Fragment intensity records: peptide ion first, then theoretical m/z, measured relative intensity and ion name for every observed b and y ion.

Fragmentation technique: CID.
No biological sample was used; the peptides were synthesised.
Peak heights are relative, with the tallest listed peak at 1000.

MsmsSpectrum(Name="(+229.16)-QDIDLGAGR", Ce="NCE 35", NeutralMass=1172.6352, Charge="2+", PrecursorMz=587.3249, mz=[358.23,360.20,473.28,701.37,814.45,816.42,871.47,942.51,999.53], h=[40,10,1000,870,30,50,40,40,40], ion=["b1+","y4+","y5+","b4+","b5+","y8+","b6+","b7+","b8+"])

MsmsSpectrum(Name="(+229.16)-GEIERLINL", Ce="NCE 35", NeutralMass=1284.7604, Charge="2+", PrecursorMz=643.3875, mz=[246.14,287.19,314.71,407.73,416.23,464.28,472.31,520.82,529.32,577.84,628.41,658.36,757.46,814.46,870.54,927.55,999.58,1040.63,1154.67], h=[40,40,10,370,300,140,20,430,450,1000,350,310,120,60,280,30,40,90,10], ion=["y2+","b1+","y5++","b5++","b2+","b6++","y4+","b7++","b3+","b8++","y5+","b4+","y6+","b5+","y7+","b6+","y8+","b7+","b8+"])

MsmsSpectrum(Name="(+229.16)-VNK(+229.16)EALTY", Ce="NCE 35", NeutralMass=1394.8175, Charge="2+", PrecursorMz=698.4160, mz=[283.13,329.24,443.28,465.29,500.81,557.36,607.88,800.54,929.58,953.55,1000.62,1067.59,1113.70], h=[20,70,30,590,940,850,1000,20,40,40,50,160,50], ion=["y2+","b1+","b2+","b4++","b5++","b6++","b7++","b3+","b4+","y6+","b5+","y7+","b6+"])

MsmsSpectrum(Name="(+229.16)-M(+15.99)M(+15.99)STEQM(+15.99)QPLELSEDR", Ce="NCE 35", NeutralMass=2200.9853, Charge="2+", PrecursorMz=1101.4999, mz=[619.30,841.36,958.48,1244.52], h=[500,250,1000,250], ion=["y5+","b5+","y8+","b8+"])

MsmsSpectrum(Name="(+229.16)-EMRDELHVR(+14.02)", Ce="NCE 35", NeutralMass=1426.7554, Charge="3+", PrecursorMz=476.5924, mz=[189.13,213.13,269.68,288.20,323.68,334.20,359.21,381.19,391.71,425.26,445.72,469.76,490.25,502.26,535.28,538.35,570.79,620.32,667.39,761.38,782.42], h=[220,50,40,60,110,50,370,420,70,110,1000,50,40,80,900,210,710,410,130,20,110], ion=["y1+","y3++","y4++","y2+","b3++","y5++","b1+","b4++","y6++","y3+","b5++","y7++","b2+","b6++","y8++","y4+","b7++","b8++","y5+","b4+","y6+"])

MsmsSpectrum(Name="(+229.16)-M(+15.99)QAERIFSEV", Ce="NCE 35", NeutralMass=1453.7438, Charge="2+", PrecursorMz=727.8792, mz=[247.13,334.16,375.71,377.21,431.23,440.23,481.23,487.77,505.26,561.30,576.30,594.31,604.82,669.34,705.34,750.41,861.45,879.46,950.49,974.53,1078.55,1121.60,1208.63], h=[20,30,10,60,90,10,40,50,50,210,60,30,170,1000,310,250,30,30,70,30,120,40,30], ion=["y2+","y3+","y6++","b1+","b5++","y7++","y4+","b6++","b2+","b7++","b3+","y5+","b8++","b9++","b4+","y6+","b5+","y7+","y8+","b6+","y9+","b7+","b8+"])

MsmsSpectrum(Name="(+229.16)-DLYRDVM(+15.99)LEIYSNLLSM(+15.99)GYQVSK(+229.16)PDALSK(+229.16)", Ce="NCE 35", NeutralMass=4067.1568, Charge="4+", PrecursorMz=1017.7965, mz=[345.20,376.28,446.74,463.31,569.79,576.39,608.89,647.43,652.40,690.86,701.94,747.40,762.46,765.97,775.77,777.45,804.78,828.93,847.50,859.51,872.44,876.01,892.47,896.83,929.47,939.84,949.53,977.54,986.01,991.54,993.04,1026.55,1042.55,1049.58,1059.57,1070.56,1086.07,1097.91,1102.91,1106.13,1138.58,1141.25,1149.95,1159.58,1163.15,1188.09,1204.30,1206.66,1216.77,1231.64,1242.00,1251.66,1269.63,1288.20,1303.80,1333.66,1344.74,1380.70,1383.19,1402.87,1409.26,1426.71,1493.79,1588.85,1656.85], h=[19,76,57,38,19,19,76,189,132,132,113,76,38,94,38,19,38,57,113,509,94,208,76,19,264,57,151,76,1000,132,321,19,321,170,57,396,151,19,19,57,19,208,57,113,94,38,38,76,19,76,76,19,94,76,94,94,38,38,57,57,19,38,19,38,19], ion=["b1+","y1+","b5++","y2+","b7++","y3+","y7++","y4+","y8++","b9++","y9++","b10++","y5+","y10++","y17+++","b4+","y18+++","b11++","y11++","y6+","b12++","y12++","b5+","y20+++","b13++","y21+++","y13++","y22+++","b14++","b6+","y14++","y23+++","b15++","y15++","y24+++","b23+++","b16++","y25+++","b24+++","y16++","b7+","b25+++","y26+++","b17++","y17++","b18++","y27+++","y18++","y7+","b28+++","y28+++","b8+","b19++","y19++","y8+","b20++","y20++","b9+","b21++","y9+","y21++","b22++","b10+","y24++","b11+"])

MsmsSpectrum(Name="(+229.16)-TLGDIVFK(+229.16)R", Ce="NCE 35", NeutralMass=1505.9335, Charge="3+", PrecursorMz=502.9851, mz=[175.12,331.22,444.30,446.30,588.87,616.35,666.92,729.43,828.50], h=[20,20,10,1000,20,380,100,30,10], ion=["y1+","b1+","b2+","y5++","y8++","b4+","b8++","b5+","b6+"])

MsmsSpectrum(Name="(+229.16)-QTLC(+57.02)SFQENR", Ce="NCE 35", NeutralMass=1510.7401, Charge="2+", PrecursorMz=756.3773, mz=[289.16,358.23,418.20,459.28,546.26,572.36,693.33,732.39,780.36,819.42,940.39,966.49,1053.48,1094.55,1154.53,1223.59,1337.64], h=[540,410,130,370,120,390,150,460,180,270,490,290,350,460,860,1000,330], ion=["y2+","b1+","y3+","b2+","y4+","b3+","y5+","b4+","y6+","b5+","y7+","b6+","y8+","b7+","y9+","b8+","b9+"])

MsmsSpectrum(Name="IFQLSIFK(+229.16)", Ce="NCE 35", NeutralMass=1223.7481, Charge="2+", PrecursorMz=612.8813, mz=[261.16,376.28,389.22,418.78,482.81,502.30,523.34,556.34,589.33,636.43,702.42,723.46,836.54,849.49,964.60], h=[20,290,120,30,80,110,1000,180,110,220,310,270,110,100,20], ion=["b2+","y1+","b3+","y5++","y6++","b4+","y2+","y7++","b5+","y3+","b6+","y4+","y5+","b7+","y6+"])

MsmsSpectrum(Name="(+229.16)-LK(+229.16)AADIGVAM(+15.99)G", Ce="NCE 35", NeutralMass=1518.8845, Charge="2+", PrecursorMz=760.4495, mz=[294.11,343.25,479.31,535.85,563.29,564.36,613.90,649.42,700.51,722.93,771.55,842.59,957.61,1070.70,1127.72,1226.79,1297.82], h=[26,26,359,128,77,333,769,1000,51,513,26,26,231,103,51,128,51], ion=["y3+","b1+","b5++","b6++","y6+","b7++","b8++","b9++","b2+","b10++","b3+","b4+","b5+","b6+","b7+","b8+","b9+"])

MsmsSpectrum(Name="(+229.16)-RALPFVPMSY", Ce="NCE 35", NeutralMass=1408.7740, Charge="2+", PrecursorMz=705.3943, mz=[269.11,386.27,400.15,407.76,457.31,497.21,505.82,570.39,571.34,596.27,614.86,667.45,814.51,840.40,913.58,953.48,1141.68,1228.71], h=[50,20,30,60,210,370,240,150,220,40,400,10,110,60,1000,10,60,20], ion=["y2+","b1+","y3+","b5++","b2+","y4+","b7++","b3+","b8++","y5+","b9++","b4+","b5+","y7+","b6+","y8+","b8+","b9+"])

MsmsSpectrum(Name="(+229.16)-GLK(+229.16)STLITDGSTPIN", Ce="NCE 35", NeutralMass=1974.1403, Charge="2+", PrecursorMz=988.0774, mz=[343.20,586.39,636.92,694.43,722.94,757.53,766.46,788.44,804.37,816.98,844.57,865.51,917.46,922.05,945.61,1030.54,1058.70,1171.78,1272.83,1387.86,1531.91,1575.88,1632.96], h=[77,115,135,981,58,96,346,77,115,1000,346,173,346,673,135,19,77,77,38,212,58,58,212], ion=["y3+","b7++","b8++","b9++","b10++","b3+","b11++","y13++","y8+","b12++","b4+","b13++","y9+","b14++","b5+","y10+","b6+","b7+","b8+","b9+","b11+","y13+","b12+"])